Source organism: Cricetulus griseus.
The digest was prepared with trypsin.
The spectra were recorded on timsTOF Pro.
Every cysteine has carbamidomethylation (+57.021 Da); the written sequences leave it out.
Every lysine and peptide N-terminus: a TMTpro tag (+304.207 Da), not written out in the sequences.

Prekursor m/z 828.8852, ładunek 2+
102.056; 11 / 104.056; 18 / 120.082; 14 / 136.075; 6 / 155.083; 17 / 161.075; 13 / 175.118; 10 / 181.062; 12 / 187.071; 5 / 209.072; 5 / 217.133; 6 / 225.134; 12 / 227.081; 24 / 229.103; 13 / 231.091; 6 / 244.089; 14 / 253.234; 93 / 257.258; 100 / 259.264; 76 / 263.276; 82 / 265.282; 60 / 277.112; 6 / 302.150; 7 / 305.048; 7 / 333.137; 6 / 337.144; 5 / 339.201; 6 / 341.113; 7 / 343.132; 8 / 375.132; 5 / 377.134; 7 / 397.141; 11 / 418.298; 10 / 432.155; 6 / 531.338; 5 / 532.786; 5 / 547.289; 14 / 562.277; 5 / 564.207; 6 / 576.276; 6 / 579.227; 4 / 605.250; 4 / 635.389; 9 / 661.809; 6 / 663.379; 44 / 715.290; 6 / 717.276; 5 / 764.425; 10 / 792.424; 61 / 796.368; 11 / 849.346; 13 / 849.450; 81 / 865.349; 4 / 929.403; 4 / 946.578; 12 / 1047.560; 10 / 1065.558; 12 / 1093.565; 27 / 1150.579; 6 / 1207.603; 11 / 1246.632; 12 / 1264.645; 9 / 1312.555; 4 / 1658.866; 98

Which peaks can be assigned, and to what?
564.21 (y6); 865.35 (y9 +GPF); 418.30 (b1 +I); 663.38 (b4 +GGM); 792.42 (b5 +E); 849.45 (b6 +G); 1093.57 (b8 +PF); 1150.58 (b9 +G); 1207.60 (b10 +G); 244.09 (y2-H2O); 375.13 (y3-H2O); 432.16 (y4-H2O); 1246.63 (b11-H2O); 635.39 (a4); 764.43 (a5); 302.15 (int GPF); 102.06 (immonium E); 120.08 (immonium F)

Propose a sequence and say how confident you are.
IGGMEGPFGGGMEN, very high, 99%

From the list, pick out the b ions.
b1, b4, b5, b6, b8, b9 and b10.

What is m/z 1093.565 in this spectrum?
At m/z 1093.565 the ion is b8, which denotes the first 8 residues (IGGMEGPF), charge 1+.

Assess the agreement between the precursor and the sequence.
Calculated m/z: 828.8877; error: -3.0 ppm.

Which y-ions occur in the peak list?
y6 and y9.